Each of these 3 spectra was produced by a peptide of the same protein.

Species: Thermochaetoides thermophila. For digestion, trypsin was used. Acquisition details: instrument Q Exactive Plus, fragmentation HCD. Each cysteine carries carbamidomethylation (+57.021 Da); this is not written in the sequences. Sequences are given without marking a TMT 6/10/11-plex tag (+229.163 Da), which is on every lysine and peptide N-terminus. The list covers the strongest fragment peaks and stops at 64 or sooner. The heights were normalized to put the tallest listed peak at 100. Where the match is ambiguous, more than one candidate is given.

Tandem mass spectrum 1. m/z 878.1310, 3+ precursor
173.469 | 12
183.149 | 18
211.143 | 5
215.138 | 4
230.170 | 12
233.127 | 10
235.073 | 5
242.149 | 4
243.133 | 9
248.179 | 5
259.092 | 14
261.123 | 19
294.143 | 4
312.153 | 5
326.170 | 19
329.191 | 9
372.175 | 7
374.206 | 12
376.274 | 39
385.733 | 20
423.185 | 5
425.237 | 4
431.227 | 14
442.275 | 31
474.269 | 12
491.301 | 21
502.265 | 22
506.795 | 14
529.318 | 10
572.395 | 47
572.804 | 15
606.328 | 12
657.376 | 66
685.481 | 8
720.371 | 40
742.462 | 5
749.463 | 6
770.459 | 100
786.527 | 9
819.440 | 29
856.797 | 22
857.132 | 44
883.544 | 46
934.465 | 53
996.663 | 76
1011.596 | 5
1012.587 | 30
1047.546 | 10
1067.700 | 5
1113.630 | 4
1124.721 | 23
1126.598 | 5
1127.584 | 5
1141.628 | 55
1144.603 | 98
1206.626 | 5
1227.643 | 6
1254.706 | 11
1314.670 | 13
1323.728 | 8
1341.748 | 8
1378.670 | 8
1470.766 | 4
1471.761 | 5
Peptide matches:
1. DALQIIEEISM(ox)PIDVNDDK: 0.99
Peak assignments: 183.149 internal PI-CO | 211.143 internal PI | 215.138 internal IE-CO | 230.170 whole tag | 235.073 internal SM(ox) | 242.149 internal LQ | 243.133 internal IE | 259.092 internal EE | 326.170 internal PID | 372.175 internal IEE | 376.274 y1 | 425.237 internal PIDV | 491.301 y2 | 529.318 b3 | 572.804 y8++ | 606.328 y3 | 657.376 b4 | 720.371 y4 | 742.462 a5 | 770.459 b5 | 819.440 y5 | 856.797 precursor-CH4SO+++ | 857.132 precursor-CH4SO+++ 13C | 883.544 b6 | 934.465 y6 | 1012.587 b7 | 1047.546 y7 | 1113.630 a8 | 1126.598 y8-H2O | 1127.584 y8-NH3 | 1141.628 b8 | 1144.603 y8 | 1227.643 y9-CH4SO | 1254.706 b9 | 1314.670 y10-CH4SO | 1323.728 b10-H2O | 1341.748 b10 | 1378.670 y10 | 1470.766 b11-H2O | 1471.761 b11-NH3

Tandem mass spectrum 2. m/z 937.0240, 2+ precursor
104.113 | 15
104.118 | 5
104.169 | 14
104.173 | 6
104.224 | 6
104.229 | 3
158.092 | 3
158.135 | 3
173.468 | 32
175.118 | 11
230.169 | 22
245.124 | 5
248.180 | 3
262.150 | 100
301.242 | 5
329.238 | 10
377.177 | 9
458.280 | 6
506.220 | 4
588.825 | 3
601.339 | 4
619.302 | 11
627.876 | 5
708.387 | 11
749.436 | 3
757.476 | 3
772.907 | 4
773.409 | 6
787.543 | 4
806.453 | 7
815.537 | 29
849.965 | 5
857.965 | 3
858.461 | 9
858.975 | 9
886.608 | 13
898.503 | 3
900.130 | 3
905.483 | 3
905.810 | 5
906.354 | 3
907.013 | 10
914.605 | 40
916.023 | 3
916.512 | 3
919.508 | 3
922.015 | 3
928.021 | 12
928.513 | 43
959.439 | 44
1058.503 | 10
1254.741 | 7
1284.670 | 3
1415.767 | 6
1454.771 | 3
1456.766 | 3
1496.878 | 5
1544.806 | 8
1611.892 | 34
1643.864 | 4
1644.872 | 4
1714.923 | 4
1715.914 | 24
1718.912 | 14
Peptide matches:
1. VEKVPGGEIEDSR: 0.99
Peak assignments: 158.092 y1-NH3 | 175.118 y1 | 230.169 whole tag | 245.124 y2-NH3 | 262.150 y2 | 301.242 a1 | 329.238 b1 | 377.177 y3 | 458.280 b2 | 506.220 y4 | 619.302 y5 | 627.876 b8++ | 708.387 y11++ | 772.907 y12++ | 773.409 y12++ 13C | 787.543 a3 | 806.453 b11++ | 815.537 b3 | 849.965 b12++ | 886.608 a4 | 914.605 b4 | 928.021 precursor-H2O++ | 928.513 precursor-NH3++ | 959.439 y9 | 1058.503 y10 | 1254.741 b8 | 1415.767 y11 | 1496.878 b10 | 1544.806 y12 | 1611.892 b11

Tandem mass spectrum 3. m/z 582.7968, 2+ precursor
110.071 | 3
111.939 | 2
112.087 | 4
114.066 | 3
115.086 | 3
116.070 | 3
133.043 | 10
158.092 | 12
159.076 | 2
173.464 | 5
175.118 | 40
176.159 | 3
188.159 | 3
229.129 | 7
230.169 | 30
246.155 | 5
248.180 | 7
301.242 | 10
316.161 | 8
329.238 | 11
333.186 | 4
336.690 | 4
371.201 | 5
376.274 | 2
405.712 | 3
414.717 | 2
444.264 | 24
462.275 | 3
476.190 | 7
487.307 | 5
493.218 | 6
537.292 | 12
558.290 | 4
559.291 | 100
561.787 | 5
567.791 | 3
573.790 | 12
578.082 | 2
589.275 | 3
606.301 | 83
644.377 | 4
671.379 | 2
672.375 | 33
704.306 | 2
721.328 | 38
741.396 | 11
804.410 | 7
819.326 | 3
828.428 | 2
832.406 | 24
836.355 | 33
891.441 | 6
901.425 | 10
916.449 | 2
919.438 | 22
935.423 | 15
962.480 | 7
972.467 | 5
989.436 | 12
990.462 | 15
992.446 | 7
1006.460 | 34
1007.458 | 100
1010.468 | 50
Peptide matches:
1. VDDICSAR: 0.99
Peak assignments: 112.087 imm R-NH3 | 133.043 imm C(cam) | 158.092 y1-NH3 | 159.076 internal SA | 175.118 y1 | 229.129 y2-NH3 | 230.169 whole tag | 246.155 y2 | 301.242 a1 | 316.161 y3-NH3 | 329.238 b1 | 333.186 y3 | 444.264 b2 | 476.190 y4-NH3 | 493.218 y4 | 559.291 b3 | 573.790 precursor-H2O++ | 589.275 y5-NH3 | 606.301 y5 | 644.377 a4 | 672.375 b4 | 704.306 y6-NH3 | 721.328 y6 | 804.410 a5 | 819.326 y7-NH3 | 832.406 b5 | 836.355 y7 | 891.441 a6 | 901.425 b6-H2O | 919.438 b6 | 972.467 b7-H2O

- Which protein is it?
  T-complex protein 1 subunit gamma (CTHT_0002430, G0RZC0, Chaetomium thermophilum).

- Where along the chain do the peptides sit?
  DALQIIEEISMPIDVNDDK (154-172), VEKVPGGEIEDSR (223-235), VDDICSAR (540-547).

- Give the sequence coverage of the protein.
  They cover 7% of the protein, 40 of its 562 residues.